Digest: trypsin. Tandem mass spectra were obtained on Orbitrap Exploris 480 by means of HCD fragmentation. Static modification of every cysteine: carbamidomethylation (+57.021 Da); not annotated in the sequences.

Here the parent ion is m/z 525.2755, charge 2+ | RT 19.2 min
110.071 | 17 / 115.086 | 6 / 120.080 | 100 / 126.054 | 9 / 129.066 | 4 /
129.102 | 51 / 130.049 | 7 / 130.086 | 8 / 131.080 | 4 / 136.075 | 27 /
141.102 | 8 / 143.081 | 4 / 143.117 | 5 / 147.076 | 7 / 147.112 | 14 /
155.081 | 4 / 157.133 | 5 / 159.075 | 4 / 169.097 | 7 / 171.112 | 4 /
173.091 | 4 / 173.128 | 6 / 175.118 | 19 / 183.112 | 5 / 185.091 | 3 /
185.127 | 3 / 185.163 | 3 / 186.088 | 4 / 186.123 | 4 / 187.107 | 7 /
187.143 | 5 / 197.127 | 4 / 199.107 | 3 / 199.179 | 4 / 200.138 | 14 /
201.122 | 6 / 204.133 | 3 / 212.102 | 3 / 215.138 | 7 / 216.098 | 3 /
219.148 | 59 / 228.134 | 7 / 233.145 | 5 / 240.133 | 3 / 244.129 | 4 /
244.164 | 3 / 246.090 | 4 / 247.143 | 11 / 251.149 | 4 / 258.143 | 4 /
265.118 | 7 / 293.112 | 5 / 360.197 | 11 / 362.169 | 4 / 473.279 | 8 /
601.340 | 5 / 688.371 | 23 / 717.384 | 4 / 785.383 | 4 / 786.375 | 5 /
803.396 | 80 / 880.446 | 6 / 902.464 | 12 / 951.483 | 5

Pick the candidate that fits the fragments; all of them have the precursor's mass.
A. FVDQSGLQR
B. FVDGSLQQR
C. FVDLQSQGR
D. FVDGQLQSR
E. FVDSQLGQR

Answer: E
Matched fragment ions of the b and y series: 7 for A, 6 for B, 7 for C, 6 for D and 9 for E.

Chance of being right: 99%
Peak identities: 120.080 = F immonium, 143.117 = internal-LG-CO, 171.112 = internal-LG, 175.118 = y1, 186.088 = internal-GQ, 216.098 = internal-SQ, 219.148 = a2, 247.143 = b2, 360.197 = y3, 362.169 = b3, 473.279 = y4, 601.340 = y5, 688.371 = y6, 785.383 = y7-H2O, 786.375 = y7-NH3, 803.396 = y7, 902.464 = y8